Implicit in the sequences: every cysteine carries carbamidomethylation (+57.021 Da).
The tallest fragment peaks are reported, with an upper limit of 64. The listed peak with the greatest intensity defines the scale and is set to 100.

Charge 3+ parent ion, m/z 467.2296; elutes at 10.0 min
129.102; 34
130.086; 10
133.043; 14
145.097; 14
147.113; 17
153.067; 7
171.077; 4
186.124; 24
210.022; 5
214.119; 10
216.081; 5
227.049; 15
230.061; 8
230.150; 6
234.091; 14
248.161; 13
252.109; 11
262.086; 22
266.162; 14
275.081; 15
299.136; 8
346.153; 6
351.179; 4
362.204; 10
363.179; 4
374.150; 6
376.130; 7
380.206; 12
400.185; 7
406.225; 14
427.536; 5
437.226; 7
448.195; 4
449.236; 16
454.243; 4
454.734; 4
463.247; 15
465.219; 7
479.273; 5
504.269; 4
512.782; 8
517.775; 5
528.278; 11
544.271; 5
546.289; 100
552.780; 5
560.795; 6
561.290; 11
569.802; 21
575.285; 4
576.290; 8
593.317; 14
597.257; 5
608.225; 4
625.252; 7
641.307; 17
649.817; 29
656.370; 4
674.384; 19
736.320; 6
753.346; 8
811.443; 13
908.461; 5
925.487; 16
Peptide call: TCNVNHKPSNTK - near certain, 99%
PTMs: only the fixed ones | Formula: C56H94N20O20S | Calculated mass: 1398.6674 Da | Error: -0.3 ppm | Matched intensity: 80% | Backbone bonds with an ion: 11 of 11 | Protein's organism: Homo sapiens | Observed mass: 1398.667 Da | Order not fixed by the main ion series: none
Marked peaks: y5 (546.289); y1-H2O (129.102); y11²⁺ (649.817); int(NV-CO) (186.124); b2 (262.086); y10²⁺ (569.802); y6 (674.384); y1 (147.113); y11-NH3²⁺ (641.307); y4 (449.236); y8 (925.487); int(CN) (275.081); y8²⁺ (463.247); a2 (234.091); C(cam) immonium (133.043); int(HK) (266.162); y7²⁺ (406.225); y2 (248.161); y7 (811.443); y10³⁺ (380.206); y10-NH3²⁺ (561.290); int(NH) (252.109); y5-H2O (528.278); y1-NH3 (130.086); y3 (362.204); int(NV) (214.119); y9²⁺ (512.782); int(PSN) (299.136); int(NVNH) (465.219); int(PSNT) (400.185); b3 (376.130); y10-H2O²⁺ (560.795); int(CNV) (374.150); y2-H2O (230.150); int(VNHK) (479.273); y8-NH3 (908.461); int(VNH) (351.179); y8-H2O²⁺ (454.243); y9-NH3²⁺ (504.269); y8-NH3²⁺ (454.734); y6-H2O (656.370)

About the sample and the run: The origin of the sample is Homo sapiens. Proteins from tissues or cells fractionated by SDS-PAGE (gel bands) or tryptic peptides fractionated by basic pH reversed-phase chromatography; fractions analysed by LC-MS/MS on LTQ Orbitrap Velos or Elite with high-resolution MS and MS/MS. The sample: clinical group: histologically normal; time: fetal; material: gut; extract: basic reversed-phase peptide fractionation; method: basic reversed-phase fractionation, LTQ Orbitrap Elite; fraction: 04. Fragmented by HCD.